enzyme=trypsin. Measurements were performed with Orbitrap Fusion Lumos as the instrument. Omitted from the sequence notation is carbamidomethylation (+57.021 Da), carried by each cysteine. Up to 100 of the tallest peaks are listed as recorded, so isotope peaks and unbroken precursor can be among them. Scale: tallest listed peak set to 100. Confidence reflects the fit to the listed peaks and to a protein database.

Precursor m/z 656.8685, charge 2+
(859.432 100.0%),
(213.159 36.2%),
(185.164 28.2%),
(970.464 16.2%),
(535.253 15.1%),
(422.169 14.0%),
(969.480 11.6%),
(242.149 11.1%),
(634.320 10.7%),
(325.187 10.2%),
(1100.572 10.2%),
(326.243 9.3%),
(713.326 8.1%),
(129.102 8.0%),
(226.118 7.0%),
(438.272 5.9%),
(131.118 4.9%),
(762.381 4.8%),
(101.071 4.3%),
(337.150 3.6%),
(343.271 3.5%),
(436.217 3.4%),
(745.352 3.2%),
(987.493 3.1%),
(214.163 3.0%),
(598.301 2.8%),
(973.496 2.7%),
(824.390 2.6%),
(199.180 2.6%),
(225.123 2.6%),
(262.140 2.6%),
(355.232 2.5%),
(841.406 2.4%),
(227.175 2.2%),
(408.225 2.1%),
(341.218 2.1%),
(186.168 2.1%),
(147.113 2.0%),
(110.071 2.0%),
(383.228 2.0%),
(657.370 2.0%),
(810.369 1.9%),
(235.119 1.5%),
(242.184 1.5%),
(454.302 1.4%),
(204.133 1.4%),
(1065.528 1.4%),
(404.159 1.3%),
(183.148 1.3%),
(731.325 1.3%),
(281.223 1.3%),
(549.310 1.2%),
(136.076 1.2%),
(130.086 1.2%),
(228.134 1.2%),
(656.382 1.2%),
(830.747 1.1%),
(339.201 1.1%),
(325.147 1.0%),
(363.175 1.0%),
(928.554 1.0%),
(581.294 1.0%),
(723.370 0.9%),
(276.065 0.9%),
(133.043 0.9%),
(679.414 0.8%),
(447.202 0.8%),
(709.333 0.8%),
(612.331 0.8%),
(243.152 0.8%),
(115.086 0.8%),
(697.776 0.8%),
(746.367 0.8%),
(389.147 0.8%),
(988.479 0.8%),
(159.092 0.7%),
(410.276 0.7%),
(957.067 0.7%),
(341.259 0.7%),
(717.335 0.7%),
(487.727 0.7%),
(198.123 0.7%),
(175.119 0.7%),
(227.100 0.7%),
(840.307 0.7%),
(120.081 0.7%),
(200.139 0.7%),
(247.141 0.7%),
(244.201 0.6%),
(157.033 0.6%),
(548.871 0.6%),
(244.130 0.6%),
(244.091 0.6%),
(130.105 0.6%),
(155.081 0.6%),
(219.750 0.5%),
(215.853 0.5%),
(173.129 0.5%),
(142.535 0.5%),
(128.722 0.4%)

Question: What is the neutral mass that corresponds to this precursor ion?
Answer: (m/z − 1.00728) × 2 = 1311.722 Da.

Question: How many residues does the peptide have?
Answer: The peptide has 11 residues.

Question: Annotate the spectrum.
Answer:
147.113: y1 +K
262.140: y2 +D
422.169: y3 +C
535.253: y4 +L
634.320: y5 +V
762.381: y6 +Q
859.432: y7 +P
987.493: y8 +Q
1100.572: y9 +L
213.159: b2 +VL
326.243: b3 +L
454.302: b4 +Q
679.414: b6 +PQ
129.102: y1-H2O
130.086: y1-NH3
244.130: y2-H2O
404.159: y3-H2O
745.352: y6-NH3
969.480: y8-H2O
970.464: y8-NH3
185.164: a2
198.123: internal QP-CO
199.180: internal LL-CO
200.139: internal QV-CO
226.118: internal QP
227.175: internal LL
228.134: internal QV
242.149: internal LQ
276.065: internal CD
325.187: internal PQV
339.201: internal LQP
341.218: internal QVL
355.232: internal LLQ
389.147: internal LCD
438.272: internal PQVL
598.301: internal PQVLC
713.326: internal PQVLCD
101.071: imm. Q
133.043: imm. C(cam)
130.105: y1-H2O isotope
186.168: a2 isotope
214.163: b2 isotope
243.152: internal LQ isotope

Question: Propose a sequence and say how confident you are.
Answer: VLLQPQVLCDK
Confidence: 0.99
Competing matches: none found